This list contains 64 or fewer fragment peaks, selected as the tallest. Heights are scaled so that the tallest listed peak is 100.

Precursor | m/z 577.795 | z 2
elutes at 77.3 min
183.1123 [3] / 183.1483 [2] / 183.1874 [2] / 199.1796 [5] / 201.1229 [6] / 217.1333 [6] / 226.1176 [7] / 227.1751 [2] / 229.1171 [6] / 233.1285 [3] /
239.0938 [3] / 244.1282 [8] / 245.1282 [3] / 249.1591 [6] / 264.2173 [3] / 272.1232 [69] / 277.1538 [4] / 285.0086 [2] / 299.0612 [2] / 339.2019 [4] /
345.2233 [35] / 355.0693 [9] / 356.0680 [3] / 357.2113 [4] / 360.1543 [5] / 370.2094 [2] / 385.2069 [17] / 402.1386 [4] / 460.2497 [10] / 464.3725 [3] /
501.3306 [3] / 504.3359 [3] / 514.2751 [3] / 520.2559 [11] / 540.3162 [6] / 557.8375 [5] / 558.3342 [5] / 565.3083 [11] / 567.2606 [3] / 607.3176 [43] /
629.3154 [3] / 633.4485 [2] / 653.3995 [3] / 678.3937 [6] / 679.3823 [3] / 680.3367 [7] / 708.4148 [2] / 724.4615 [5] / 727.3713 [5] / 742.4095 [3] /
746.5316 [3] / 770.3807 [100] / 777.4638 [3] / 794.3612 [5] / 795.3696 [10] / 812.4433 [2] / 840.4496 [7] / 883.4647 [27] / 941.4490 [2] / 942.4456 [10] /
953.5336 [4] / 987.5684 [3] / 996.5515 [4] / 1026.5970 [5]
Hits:
- (+43.01)-DLLYFDGLR: 99%
Molecular formula: C53H79N13O16; Calculated mass: 1153.5768 Da; Intensity explained: 60%; Cleavages seen: 6 of 8; Residues whose order the peaks leave open: G7-R9
Annotated peaks:
- 199.18: internal LL-CO
- 227.18: internal LL
- 244.13: a2
- 249.16: internal LY-CO
- 272.12: b2
- 277.15: internal LY
- 345.22: y3
- 357.21: a3
- 385.21: b3
- 460.25: y4
- 607.32: y5
- 770.38: y6
- 883.46: y7
- 996.55: y8

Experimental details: The origin of the sample is Homo sapiens. Conditions of this sample: strain: BT-474; material: cultured breast cancer cells; extract: full proteome, hydrophilic strong anion exchange fractionation; fraction: 19. Cleaved with trypsin. How were the ions fragmented? By HCD.